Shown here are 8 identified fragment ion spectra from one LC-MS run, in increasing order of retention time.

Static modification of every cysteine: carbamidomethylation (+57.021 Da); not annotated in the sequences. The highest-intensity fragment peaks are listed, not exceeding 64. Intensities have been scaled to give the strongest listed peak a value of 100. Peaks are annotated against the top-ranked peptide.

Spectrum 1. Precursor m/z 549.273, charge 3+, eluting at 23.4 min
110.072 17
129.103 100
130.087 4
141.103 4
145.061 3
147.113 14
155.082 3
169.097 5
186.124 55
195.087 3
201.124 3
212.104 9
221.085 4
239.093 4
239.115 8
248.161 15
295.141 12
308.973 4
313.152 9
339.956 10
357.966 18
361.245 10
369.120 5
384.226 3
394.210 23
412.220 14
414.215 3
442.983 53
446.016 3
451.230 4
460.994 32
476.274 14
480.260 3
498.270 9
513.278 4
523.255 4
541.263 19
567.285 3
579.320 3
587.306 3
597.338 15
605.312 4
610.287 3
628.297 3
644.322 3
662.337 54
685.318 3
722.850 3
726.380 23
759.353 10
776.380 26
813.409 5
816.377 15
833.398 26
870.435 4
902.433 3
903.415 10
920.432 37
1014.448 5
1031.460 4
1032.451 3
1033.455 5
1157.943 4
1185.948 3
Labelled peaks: 129.10 is y1-H2O | 130.09 is y1-NH3 | 145.06 is int SG | 147.11 is y1 | 155.08 is int PG | 169.10 is b2-NH3 | 186.12 is b2 | 201.12 is int TV | 212.10 is int PGG | 248.16 is y2 | 313.15 is int PGGT | 361.25 is y3 | 412.22 is int PGGTV | 476.27 is y4 | 480.26 is b6-H2O | 498.27 is b6 | 541.26 is int PGGTVE | 579.32 is b7-H2O | 587.31 is y5-H2O | 597.34 is b7 | 605.31 is y5 | 644.32 is y6-H2O | 662.34 is y6 | 726.38 is b8 | 759.35 is y7-NH3 | 776.38 is y7 | 813.41 is b9 | 816.38 is y8-NH3 | 833.40 is y8 | 870.44 is b10 | 902.43 is y9-H2O | 903.42 is y9-NH3 | 920.43 is y9 | 1031.46 is y10-H2O | 1032.45 is y10-NH3
Peptide candidates:
  GKPGGTVESGNGEDLTK: 99%

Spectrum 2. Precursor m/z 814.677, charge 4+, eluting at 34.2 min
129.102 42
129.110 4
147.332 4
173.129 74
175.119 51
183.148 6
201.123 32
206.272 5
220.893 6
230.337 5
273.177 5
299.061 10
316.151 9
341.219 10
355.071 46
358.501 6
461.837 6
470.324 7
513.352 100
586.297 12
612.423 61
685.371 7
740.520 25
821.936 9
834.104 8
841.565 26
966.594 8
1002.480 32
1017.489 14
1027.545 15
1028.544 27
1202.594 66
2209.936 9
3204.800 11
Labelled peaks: 173.13 is a2 | 175.12 is y1 | 201.12 is b2 | 316.15 is b3 | 513.35 is y4 | 612.42 is y5 | 685.37 is y20(3+) | 740.52 is y6 | 821.94 is y15(2+) | 841.57 is y7 | 1017.49 is b9 | 1027.55 is y20(2+) | 1202.59 is b11
Peptide candidates:
  TVDSTIDREGKPGGTVESGNGEDLTKVPLKR: 90%

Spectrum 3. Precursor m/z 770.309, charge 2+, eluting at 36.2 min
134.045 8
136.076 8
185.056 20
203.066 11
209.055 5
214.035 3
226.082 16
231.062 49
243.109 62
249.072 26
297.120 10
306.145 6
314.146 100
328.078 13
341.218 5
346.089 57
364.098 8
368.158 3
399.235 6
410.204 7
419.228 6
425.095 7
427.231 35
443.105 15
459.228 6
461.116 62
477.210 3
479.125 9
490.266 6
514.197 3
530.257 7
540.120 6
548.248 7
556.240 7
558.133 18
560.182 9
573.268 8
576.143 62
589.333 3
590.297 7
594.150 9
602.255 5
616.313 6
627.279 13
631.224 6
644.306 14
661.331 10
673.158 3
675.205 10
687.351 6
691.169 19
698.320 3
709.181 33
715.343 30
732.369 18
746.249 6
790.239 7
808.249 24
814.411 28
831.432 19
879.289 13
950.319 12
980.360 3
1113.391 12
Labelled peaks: 134.05 is y1 | 136.08 is immonium Y | 226.08 is b2-NH3 | 231.06 is y2-H2O | 243.11 is b2 | 249.07 is y2 | 297.12 is b3-NH3 | 306.15 is int YAA | 314.15 is b3 | 346.09 is y3-H2O | 364.10 is y3 | 399.24 is a4 | 410.20 is b4-NH3 | 419.23 is int AIYA | 427.23 is b4 | 461.12 is y4-H2O | 479.13 is y4 | 573.27 is b5-NH3 | 576.14 is y5-H2O | 590.30 is b5 | 594.15 is y5 | 644.31 is b6-NH3 | 661.33 is b6 | 691.17 is y6-H2O | 709.18 is y6 | 715.34 is b7-NH3 | 732.37 is b7 | 790.24 is y7-H2O | 808.25 is y7 | 814.41 is b8-NH3 | 831.43 is b8 | 879.29 is y8 | 950.32 is y9 | 1113.39 is y10
Peptide candidates:
  NQAIYAAVDDDDDD: 99%

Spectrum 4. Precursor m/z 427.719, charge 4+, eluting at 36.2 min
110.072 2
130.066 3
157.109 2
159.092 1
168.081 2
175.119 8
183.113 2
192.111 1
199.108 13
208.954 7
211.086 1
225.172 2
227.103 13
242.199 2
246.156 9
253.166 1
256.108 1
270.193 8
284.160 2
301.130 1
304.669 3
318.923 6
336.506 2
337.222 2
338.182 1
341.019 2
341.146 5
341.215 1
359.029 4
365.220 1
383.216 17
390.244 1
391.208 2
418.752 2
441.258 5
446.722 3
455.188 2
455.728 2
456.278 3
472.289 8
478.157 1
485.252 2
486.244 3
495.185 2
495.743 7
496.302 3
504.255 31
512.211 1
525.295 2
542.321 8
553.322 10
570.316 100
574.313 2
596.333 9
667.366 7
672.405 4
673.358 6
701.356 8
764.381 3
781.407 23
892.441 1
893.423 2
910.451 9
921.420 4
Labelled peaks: 110.07 is immonium H | 157.11 is y1-H2O | 159.09 is immonium W | 175.12 is y1 | 192.11 is y3(2+) | 199.11 is int PE-CO | 227.10 is int PE | 242.20 is a2 | 246.16 is y2 | 253.17 is b2-NH3 | 270.19 is b2 | 301.13 is int WN | 336.51 is y9(3+) | 341.15 is int PEN | 383.22 is y3 | 391.21 is y7(2+) | 446.72 is y8-H2O(2+) | 455.19 is int PENN | 455.73 is y8(2+) | 456.28 is b3 | 495.74 is y9-NH3(2+) | 496.30 is y4 | 504.26 is y9(2+) | 512.21 is int PENNG | 542.32 is a4 | 553.32 is y5 | 570.32 is b4 | 667.37 is y6 | 673.36 is a5 | 701.36 is b5 | 764.38 is y7-NH3 | 781.41 is y7 | 892.44 is y8-H2O | 893.42 is y8-NH3 | 910.45 is y8
Peptide candidates:
  RLWNMPENNGLHAR: 99%

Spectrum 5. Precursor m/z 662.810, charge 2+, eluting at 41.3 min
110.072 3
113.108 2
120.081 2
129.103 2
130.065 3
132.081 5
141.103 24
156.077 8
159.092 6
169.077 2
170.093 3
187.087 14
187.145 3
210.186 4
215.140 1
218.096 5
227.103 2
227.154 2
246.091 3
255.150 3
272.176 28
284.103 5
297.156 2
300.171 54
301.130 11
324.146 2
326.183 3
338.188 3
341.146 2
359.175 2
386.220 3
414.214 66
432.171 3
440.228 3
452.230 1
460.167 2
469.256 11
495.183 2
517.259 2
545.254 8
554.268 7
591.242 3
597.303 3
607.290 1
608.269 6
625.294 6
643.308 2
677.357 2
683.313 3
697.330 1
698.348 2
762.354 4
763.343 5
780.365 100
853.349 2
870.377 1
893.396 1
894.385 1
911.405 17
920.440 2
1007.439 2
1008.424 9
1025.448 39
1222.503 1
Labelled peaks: 110.07 is immonium H | 156.08 is y1 | 159.09 is immonium W | 218.10 is int NM-CO | 227.10 is int PE | 246.09 is int NM | 272.18 is a2 | 300.17 is b2 | 301.13 is int WN | 326.18 is y3 | 341.15 is int PEN | 386.22 is a3 | 414.21 is b3 | 432.17 is int WNM | 440.23 is y4 | 517.26 is a4 | 545.25 is b4 | 554.27 is y5 | 625.29 is int PENNGL | 683.31 is y6 | 762.35 is y7-H2O | 763.34 is y7-NH3 | 780.37 is y7 | 893.40 is y8-H2O | 894.39 is y8-NH3 | 911.41 is y8 | 1007.44 is y9-H2O | 1008.42 is y9-NH3 | 1025.45 is y9
Peptide candidates:
  LWNMPENNGLH: 99%

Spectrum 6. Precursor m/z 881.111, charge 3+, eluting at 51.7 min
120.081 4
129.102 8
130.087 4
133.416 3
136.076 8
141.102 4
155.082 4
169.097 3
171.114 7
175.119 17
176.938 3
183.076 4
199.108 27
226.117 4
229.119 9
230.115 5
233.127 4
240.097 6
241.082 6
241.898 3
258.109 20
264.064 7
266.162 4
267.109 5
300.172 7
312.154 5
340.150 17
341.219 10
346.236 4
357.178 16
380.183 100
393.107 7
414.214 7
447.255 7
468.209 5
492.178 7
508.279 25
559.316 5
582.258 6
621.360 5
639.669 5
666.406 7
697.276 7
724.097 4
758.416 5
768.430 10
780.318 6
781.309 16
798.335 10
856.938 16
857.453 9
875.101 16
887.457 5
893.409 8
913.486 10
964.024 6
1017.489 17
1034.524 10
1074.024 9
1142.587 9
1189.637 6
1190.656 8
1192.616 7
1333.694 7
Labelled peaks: 136.08 is immonium Y | 141.10 is int PA-CO | 169.10 is int PA | 171.11 is int LG | 199.11 is int PT | 229.12 is int EV | 230.12 is a2 | 240.10 is b2-H2O | 241.08 is b2-NH3 | 258.11 is b2 | 267.11 is int EH | 340.15 is b3-NH3 | 357.18 is b3 | 380.18 is y3 | 468.21 is b4-H2O | 508.28 is y4 | 582.26 is b5-H2O | 621.36 is y5 | 697.28 is b6-NH3 | 758.42 is y6 | 798.34 is b7-NH3 | 856.94 is y16(2+) | 875.10 is parent-NH3(3+) | 887.46 is y7 | 913.49 is y17(2+) | 964.02 is y18(2+) | 1142.59 is y21(2+)
Peptide candidates:
  QEVENNTLGSPAASELLEHLKPTY with an M+1 precursor: 90%

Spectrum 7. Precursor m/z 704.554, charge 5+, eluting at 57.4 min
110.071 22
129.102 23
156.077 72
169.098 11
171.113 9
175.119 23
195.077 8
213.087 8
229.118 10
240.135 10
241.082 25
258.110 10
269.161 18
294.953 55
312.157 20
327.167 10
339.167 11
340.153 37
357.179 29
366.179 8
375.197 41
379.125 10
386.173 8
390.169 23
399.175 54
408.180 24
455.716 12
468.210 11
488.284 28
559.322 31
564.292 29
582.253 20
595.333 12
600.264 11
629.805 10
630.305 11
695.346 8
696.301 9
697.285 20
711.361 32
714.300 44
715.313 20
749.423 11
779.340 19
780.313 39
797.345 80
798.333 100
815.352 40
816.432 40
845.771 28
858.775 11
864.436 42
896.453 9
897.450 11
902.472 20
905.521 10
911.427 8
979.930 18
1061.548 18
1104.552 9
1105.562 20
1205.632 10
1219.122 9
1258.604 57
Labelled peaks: 110.07 is immonium H | 156.08 is y1 | 169.10 is int PA | 171.11 is int LG | 229.12 is int EV | 240.14 is int PAA | 241.08 is b2-NH3 | 258.11 is b2 | 269.16 is y2 | 327.17 is int SPAA | 339.17 is b3-H2O | 340.15 is b3-NH3 | 357.18 is b3 | 468.21 is b4-H2O | 564.29 is y5 | 582.25 is b5-H2O | 600.26 is b5 | 629.81 is y10(2+) | 630.31 is y10(2+) M+1 | 696.30 is b6-H2O | 697.29 is b6-NH3 | 711.36 is y6 | 714.30 is b6 | 797.35 is b7-H2O | 798.33 is b7-NH3 | 815.35 is b7 | 816.43 is y21(3+) | 864.44 is y23(3+) | 897.45 is y7 | 1258.60 is y10
Peptide candidates:
  QEVENNTLGSPAASELLEHLKPTYWFSAHLH: 90%

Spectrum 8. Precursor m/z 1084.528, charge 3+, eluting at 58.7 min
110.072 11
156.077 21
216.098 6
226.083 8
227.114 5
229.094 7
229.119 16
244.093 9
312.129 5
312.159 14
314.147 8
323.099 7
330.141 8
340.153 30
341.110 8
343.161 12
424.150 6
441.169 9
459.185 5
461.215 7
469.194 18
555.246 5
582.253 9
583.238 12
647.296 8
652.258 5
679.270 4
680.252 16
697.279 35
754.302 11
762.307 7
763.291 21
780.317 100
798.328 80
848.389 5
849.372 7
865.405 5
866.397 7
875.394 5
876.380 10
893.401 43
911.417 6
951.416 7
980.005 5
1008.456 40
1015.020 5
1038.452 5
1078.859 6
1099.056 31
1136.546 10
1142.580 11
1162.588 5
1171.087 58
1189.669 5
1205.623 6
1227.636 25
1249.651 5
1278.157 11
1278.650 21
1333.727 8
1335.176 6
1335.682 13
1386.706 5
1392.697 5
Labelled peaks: 110.07 is immonium H | 156.08 is y1 | 216.10 is int NT | 226.08 is int EN-H2O | 227.11 is y2 | 229.09 is int NN | 229.12 is int EV | 244.09 is int EN | 312.13 is int NNT-H2O | 312.16 is a3 | 314.15 is y3 | 330.14 is int NNT | 340.15 is b3 | 343.16 is int VEN | 459.19 is int ENNT | 461.22 is y4 | 469.19 is b4 | 555.25 is a5 | 583.24 is b5 | 647.30 is y5 | 679.27 is b6-H2O | 680.25 is b6-NH3 | 697.28 is b6 | 780.32 is b7-H2O | 798.33 is b7 | 893.40 is b8-H2O | 911.42 is b8 | 951.42 is b9-NH3 | 1008.46 is y8 | 1015.02 is y17(2+) | 1038.45 is b10-NH3 | 1078.86 is parent-NH3(3+) | 1099.06 is y19(2+) | 1136.55 is y9 | 1142.58 is y20(2+) | 1162.59 is b22-NH3(2+) | 1171.09 is b22(2+) | 1227.64 is y22(2+) | 1249.65 is y10 | 1278.16 is y23(2+) | 1278.65 is y23(2+) M+1 | 1335.18 is y24(2+) | 1335.68 is y24(2+) M+1 | 1386.71 is y11
Peptide candidates:
  (pyro)-QEVENNTLGSPAASELLEHLKPTYWFSAH: 99%

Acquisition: Sampled organism(s): Homo sapiens. The experiment used HCD for fragmentation.